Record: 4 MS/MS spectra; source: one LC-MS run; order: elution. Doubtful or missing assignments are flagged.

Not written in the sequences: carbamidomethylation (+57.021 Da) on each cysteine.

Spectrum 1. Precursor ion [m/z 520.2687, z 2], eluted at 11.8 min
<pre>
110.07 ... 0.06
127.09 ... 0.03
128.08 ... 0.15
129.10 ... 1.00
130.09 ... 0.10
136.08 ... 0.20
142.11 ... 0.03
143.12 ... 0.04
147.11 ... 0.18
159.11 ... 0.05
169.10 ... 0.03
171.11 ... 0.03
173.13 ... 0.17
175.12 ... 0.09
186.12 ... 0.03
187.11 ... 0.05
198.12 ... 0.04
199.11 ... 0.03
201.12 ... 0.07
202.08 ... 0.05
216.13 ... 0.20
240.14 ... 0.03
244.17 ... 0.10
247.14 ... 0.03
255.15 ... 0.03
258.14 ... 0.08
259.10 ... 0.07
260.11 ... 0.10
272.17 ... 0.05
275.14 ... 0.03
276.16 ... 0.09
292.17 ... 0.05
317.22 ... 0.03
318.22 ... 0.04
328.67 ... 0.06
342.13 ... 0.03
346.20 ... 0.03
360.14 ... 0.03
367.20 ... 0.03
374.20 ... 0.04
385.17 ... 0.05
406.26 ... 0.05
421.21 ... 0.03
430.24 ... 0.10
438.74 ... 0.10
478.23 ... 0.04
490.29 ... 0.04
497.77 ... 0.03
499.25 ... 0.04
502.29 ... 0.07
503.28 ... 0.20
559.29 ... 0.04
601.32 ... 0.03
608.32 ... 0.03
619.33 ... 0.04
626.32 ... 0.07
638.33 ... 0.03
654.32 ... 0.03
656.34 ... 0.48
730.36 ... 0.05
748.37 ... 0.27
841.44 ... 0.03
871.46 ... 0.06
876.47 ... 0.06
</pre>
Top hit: YKEETIEK
Chance of being right: 95%
Calculated mass: 1038.5233 Da
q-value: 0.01
Order not shown by the fragments: T5-E7
Peak identities:
- y1, 147.11
- y4, 490.29
- y5, 619.33
- y6, 748.37
- y7, 876.47
- y7^2, 438.74
- b2, 292.17
- y1-H2O, 129.10
- y1-NH3, 130.09
- y2-H2O, 258.14
- y5-H2O, 601.32
- y6-H2O, 730.36
- b2-NH3, 275.14
- internal EET-H2O, 342.13
- internal EET, 360.14
- immonium Y, 136.08

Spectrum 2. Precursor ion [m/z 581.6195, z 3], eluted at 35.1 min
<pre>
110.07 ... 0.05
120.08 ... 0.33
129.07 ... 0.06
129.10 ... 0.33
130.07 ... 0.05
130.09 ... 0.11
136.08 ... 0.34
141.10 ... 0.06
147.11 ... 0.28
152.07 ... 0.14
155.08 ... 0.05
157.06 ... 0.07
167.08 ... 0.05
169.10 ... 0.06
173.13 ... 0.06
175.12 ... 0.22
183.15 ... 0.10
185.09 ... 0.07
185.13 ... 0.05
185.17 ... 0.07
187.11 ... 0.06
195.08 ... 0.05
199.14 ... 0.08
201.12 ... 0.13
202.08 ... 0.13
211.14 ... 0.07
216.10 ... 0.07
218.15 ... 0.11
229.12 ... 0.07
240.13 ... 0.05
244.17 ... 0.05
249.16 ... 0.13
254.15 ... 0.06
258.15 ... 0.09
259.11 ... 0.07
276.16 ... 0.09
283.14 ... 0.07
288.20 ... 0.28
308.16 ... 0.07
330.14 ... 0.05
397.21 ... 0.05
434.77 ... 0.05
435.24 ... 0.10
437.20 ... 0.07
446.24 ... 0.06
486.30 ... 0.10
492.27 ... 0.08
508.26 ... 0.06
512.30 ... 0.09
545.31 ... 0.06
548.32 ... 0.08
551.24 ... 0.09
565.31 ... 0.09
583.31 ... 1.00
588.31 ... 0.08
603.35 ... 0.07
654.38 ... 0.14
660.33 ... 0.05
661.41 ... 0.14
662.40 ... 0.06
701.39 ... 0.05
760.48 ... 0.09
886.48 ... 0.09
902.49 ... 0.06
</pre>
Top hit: YLAEKYEWDVAEAR
Chance of being right: 70%
Peak identities:
- y1, 175.12
- y4, 446.24
- y5, 545.31
- y6, 660.33
- b5-NH3, 588.31
- a2, 249.16
- immonium Y, 136.08

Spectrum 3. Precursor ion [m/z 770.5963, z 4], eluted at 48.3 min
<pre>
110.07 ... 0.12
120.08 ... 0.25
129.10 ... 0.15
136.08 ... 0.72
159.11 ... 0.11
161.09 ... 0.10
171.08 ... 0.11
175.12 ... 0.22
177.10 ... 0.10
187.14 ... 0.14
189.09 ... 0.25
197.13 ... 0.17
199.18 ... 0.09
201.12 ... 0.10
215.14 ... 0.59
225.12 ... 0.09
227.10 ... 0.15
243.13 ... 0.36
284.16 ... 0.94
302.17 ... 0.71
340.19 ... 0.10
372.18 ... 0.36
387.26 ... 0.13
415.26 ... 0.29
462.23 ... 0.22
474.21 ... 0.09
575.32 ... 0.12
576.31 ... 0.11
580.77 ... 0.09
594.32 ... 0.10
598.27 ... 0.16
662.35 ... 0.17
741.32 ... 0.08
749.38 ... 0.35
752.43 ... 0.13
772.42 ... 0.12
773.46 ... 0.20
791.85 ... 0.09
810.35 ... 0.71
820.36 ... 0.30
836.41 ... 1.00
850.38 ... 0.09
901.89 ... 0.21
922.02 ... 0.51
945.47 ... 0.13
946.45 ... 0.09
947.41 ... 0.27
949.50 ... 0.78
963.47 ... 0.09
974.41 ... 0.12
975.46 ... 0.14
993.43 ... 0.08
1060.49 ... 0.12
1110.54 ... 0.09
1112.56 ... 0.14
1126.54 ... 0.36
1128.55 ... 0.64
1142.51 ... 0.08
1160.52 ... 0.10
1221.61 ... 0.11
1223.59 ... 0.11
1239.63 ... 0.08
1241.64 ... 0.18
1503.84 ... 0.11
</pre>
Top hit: ELDDDEKFVSVYGTEEYLHPDMYER
Chance of being right: 90%
Calculated mass: 3078.3441 Da
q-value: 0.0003
Order not shown by the fragments: E1-L2, D3-V11, E15-Y17, P20-D21, M22-E24
Peak identities:
- y1, 175.12
- y4, 598.27
- y6, 810.35
- y7, 947.41
- y7^2, 474.21
- y8, 1060.49
- y11^2, 741.32
- y12^2, 791.85
- y13^2, 820.36
- y14^2, 901.89
- b2, 243.13
- b2-H2O, 225.12
- b8-H2O, 974.41
- b10-H2O, 1160.52
- b10-H2O^2, 580.77
- a2, 215.14
- immonium H, 110.07
- immonium F, 120.08
- immonium Y, 136.08

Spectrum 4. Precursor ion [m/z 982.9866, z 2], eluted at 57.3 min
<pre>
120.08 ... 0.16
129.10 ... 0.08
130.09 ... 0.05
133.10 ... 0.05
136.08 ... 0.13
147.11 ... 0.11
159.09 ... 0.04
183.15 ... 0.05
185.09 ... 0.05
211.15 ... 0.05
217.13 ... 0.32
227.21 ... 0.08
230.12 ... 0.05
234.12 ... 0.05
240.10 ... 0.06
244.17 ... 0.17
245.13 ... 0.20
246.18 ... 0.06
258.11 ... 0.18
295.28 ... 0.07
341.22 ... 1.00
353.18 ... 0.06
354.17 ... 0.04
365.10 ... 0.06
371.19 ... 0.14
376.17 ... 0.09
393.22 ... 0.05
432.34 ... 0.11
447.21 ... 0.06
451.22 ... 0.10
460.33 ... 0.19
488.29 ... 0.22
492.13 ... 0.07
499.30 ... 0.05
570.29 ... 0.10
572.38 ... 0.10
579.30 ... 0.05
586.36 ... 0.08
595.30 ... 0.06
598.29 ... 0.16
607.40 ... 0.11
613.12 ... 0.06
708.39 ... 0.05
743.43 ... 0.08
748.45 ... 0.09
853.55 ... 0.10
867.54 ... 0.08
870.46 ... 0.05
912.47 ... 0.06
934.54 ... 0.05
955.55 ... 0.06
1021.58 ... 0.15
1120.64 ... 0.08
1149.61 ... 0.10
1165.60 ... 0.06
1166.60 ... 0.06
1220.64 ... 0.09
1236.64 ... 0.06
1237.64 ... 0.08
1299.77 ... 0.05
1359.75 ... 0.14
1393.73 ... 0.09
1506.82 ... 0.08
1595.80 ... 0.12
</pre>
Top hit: [-17.0265]-QELPFMATENIIMAM[+15.9949]VK
Chance of being right: 80%
Other contenders: [-17.0265]-QELPFMATENIIM[+15.9949]AMVK (prob. 5%)
Too few site-determining ions to place the modification firmly.
Peak identities, assuming the first:
- y1, 147.11
- y2, 246.18
- y3, 393.22
- y5, 595.30
- y6, 708.39
- y10, 1165.60
- y11, 1236.64
- b3, 354.17
- b4, 451.22
- b5, 598.29
- y1-H2O, 129.10
- y1-NH3, 130.09
- immonium F, 120.08
- y10 13C, 1166.60

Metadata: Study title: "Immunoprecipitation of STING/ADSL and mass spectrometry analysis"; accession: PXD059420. Sample organism: Homo sapiens. Conditions of this sample: strain: BT-549; material: cells; genotype: Flag-STING expression; treatment: anti-Flag immunoprecipitation. The peptides result from digestion with trypsin. Peptides were fragmented with HCD and the spectra were recorded on LTQ Orbitrap Elite.